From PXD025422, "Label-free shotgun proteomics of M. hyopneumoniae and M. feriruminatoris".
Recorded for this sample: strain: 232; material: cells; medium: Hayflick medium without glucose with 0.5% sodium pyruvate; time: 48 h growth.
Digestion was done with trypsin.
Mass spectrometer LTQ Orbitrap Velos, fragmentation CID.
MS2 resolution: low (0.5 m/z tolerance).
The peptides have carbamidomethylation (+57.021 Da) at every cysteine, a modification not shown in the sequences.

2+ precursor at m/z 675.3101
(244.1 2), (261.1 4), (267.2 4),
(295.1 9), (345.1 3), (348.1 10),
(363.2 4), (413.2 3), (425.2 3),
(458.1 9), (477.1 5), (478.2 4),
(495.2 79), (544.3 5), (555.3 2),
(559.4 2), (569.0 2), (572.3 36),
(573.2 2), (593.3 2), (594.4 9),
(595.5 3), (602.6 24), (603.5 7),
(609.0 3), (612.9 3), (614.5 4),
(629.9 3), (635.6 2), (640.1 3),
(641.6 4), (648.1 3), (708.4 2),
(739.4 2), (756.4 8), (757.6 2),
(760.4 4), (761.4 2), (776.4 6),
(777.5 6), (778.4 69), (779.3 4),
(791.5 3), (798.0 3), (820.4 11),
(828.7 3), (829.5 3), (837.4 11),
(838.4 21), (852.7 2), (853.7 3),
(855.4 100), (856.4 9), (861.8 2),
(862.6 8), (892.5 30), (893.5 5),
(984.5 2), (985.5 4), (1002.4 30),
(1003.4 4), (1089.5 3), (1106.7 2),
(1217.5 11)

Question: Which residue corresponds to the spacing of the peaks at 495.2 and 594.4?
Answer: The gap amounts to 99.2; the matching residue is valine (V) at residue mass 99.1.

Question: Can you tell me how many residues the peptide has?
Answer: Residues: 11.

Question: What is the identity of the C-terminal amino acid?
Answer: Asparagine, i.e. N.

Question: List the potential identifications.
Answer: FFYNPSVFSQN 99%

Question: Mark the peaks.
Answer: 855.4 (b7), 495.2 (y4), 778.4 (y7), 572.3 (b4), 892.5 (y8), 1002.4 (b8), 838.4 (b7-NH3), 837.4 (b7-H2O), 1217.5 (b10), 348.1 (y3), 458.1 (b3), 295.1 (b2), 856.4 (b7 M+1), 594.4 (y5), 756.4 (b6), 544.3 (a4), 477.1 (y4-H2O), 893.5 (y8 M+1), 261.1 (y2), 267.2 (a2), 779.3 (y7 M+1), 760.4 (y7-H2O), 1003.4 (b8 M+1), 985.5 (b8-NH3), 1089.5 (b9), 595.5 (y5 M+1), 555.3 (b4-NH3), 244.1 (y2-NH3), 757.6 (b6 M+1), 984.5 (b8-H2O), 573.2 (b4 M+1)